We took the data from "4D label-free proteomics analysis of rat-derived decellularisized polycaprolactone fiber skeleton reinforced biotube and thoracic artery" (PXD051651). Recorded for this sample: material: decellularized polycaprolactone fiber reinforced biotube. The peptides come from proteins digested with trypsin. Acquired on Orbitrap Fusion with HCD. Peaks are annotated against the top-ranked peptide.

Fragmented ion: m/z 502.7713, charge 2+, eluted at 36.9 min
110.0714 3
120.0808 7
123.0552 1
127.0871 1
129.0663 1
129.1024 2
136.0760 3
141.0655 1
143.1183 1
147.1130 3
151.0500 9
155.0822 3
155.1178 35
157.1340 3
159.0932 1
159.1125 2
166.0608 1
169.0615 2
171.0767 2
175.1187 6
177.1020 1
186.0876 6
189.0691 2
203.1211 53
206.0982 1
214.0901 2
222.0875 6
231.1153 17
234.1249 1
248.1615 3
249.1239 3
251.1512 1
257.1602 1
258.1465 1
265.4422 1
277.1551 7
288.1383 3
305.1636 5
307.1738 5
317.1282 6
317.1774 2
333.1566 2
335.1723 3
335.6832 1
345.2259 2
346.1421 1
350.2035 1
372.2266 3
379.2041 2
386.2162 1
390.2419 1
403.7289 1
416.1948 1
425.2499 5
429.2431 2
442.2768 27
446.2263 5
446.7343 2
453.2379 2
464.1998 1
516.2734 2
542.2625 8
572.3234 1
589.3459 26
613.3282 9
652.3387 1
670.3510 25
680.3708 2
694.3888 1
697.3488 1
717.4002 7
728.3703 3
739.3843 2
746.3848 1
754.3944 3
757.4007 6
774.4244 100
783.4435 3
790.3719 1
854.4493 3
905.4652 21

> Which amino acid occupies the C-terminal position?
Residue: arginine (R).

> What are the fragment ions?
| m/z | ion |
|---|---|
| 175.1187 | y1+ +R |
| 345.2259 | y3+ +AV |
| 442.2768 | y4+ +P |
| 589.3459 | y5+ +F |
| 717.4002 | y6+ +Q |
| 774.4244 | y7+ +G |
| 905.4652 | y8+ +M |
| 453.2379 | y8++ |
| 231.1153 | b2+ +VM |
| 288.1383 | b3+ +G |
| 416.1948 | b4+ +Q |
| 257.1602 | y2-NH3+ |
| 425.2499 | y4-NH3+ |
| 572.3234 | y5-NH3+ |
| 757.4007 | y7-NH3+ |
| 379.2041 | y7-NH3++ |
| 203.1211 | a2+ |
| 186.0876 | int. GQ |
| 189.0691 | int. MG |
| 317.1282 | int. MGQ |
| 333.1566 | int. GQF |
| 120.0808 | imm. F |

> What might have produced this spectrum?
VMGQFPAVR (99%)

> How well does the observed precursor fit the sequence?
Referenced to the computed m/z of 502.7709, the error is +0.7 ppm.

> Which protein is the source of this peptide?
Collagen alpha-3(VI) chain (Col6a3, A0A8I6AHL9), residues 848 to 856; it is shared, with other genes numbering 1.

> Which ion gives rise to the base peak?
m/z 774.4244 is y7+: the last 7 residues (GQFPAVR), charge 1+.